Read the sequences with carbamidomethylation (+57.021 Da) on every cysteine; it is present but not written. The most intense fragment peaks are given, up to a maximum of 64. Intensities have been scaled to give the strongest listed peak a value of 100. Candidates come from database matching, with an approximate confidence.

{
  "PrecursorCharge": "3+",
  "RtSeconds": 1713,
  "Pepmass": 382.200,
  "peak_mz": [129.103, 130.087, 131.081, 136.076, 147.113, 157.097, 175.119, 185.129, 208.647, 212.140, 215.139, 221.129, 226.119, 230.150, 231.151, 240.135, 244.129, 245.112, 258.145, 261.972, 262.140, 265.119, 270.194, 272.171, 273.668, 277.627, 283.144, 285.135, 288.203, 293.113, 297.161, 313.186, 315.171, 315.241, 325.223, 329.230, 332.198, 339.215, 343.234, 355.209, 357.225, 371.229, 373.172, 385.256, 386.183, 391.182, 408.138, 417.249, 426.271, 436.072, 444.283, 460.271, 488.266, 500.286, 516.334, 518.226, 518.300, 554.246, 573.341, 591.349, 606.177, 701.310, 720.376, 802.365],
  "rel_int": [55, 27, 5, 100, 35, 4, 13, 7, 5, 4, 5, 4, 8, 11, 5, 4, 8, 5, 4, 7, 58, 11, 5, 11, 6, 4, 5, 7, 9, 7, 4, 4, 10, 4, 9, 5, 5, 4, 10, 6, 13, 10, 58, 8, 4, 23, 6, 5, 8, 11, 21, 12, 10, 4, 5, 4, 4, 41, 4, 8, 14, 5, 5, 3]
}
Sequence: TKITFYEDK - confident
Modified residues: none
Calculated monoisotopic mass: 1143.5812 Da
Backbone bonds with an ion: 7 of 8
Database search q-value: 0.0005
Protein match: Gamma-crystallin S (CRYGS, P22914)
Position in protein: 6-14
Organism: Homo sapiens
Neutral mass: 1143.578 Da
Assigned peaks:
129.103 → y1-H2O
130.087 → y1-NH3
136.076 → immonium Y
147.113 → y1
212.140 → b2-H2O
215.139 → internal-IT
230.150 → b2
244.129 → y2-H2O
245.112 → y2-NH3
262.140 → y2
265.119 → internal-YE-CO
277.627 → y4++
293.113 → internal-YE
315.241 → a3
325.223 → b3-H2O
343.234 → b3
373.172 → y3-H2O
391.182 → y3
408.138 → internal-YED
426.271 → b4-H2O
444.283 → b4
554.246 → y4
573.341 → b5-H2O
591.349 → b5
701.310 → y5
802.365 → y6

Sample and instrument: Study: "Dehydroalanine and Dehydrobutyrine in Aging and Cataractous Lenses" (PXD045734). The sample is from Homo sapiens. The sample: material: lens fiber cells; extract: urea-insoluble fraction. Protease: trypsin. Which instrument and fragmentation? Q Exactive and HCD.